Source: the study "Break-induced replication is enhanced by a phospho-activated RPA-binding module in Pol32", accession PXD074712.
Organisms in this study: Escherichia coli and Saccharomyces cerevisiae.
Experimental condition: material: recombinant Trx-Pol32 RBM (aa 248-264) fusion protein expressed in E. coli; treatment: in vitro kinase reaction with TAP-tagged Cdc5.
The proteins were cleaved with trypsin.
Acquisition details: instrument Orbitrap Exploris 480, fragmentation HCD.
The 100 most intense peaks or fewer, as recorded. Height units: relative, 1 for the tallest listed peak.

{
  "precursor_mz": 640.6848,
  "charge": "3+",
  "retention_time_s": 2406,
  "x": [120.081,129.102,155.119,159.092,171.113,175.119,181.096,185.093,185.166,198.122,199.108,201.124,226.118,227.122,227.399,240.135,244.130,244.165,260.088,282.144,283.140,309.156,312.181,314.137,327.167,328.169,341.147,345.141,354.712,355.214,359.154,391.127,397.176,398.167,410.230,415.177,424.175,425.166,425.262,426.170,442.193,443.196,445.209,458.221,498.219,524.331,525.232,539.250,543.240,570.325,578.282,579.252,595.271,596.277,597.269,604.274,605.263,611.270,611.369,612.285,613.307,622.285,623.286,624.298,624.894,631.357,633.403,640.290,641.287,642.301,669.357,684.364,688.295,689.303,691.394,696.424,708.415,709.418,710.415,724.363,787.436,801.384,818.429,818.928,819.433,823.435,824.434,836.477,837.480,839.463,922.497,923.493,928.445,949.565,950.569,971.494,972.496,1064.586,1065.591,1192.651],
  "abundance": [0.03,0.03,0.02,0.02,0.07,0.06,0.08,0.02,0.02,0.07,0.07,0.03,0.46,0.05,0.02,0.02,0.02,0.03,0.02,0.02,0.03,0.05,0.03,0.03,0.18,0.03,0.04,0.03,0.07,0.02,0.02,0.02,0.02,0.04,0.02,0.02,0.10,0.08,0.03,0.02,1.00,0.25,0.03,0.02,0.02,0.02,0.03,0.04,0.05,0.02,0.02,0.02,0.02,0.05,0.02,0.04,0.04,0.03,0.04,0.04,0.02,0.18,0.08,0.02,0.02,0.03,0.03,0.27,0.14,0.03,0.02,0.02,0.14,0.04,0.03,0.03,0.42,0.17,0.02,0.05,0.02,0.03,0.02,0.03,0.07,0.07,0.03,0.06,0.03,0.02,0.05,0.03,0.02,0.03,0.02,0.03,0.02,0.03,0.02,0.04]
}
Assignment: LGIPTVM(ox)GADIQPSVLHR, 99%
Elemental formula: C84H142N24O25S
Calculated monoisotopic mass: 1919.0299 Da
Share of listed intensity explained: 21%
Bond coverage: 12 of 17
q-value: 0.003
From protein: Phosphoenolpyruvate-dependent phosphotransferase system (ptsP, P37177)
Protein's organism: Escherichia coli
Order taken from the database: L1-G2, P4-M7, G8-A9
Peak assignments:
mz,ion
175.119,y1
312.181,y2
425.262,y3
524.331,y4
611.369,y5
708.415,y6
354.712,y6²⁺
836.477,y7
949.565,y8
1064.586,y9
1192.651,y11
818.928,y15²⁺
171.113,b2
971.494,b10
691.394,y6-NH3
410.230,y7-NH3²⁺
391.127,int(M(ox)GAD)
355.214,y6²⁺+i
709.418,y6+i
710.415,y6+2i
837.480,y7+i
950.569,y8+i
972.496,b10+i
1065.591,y9+i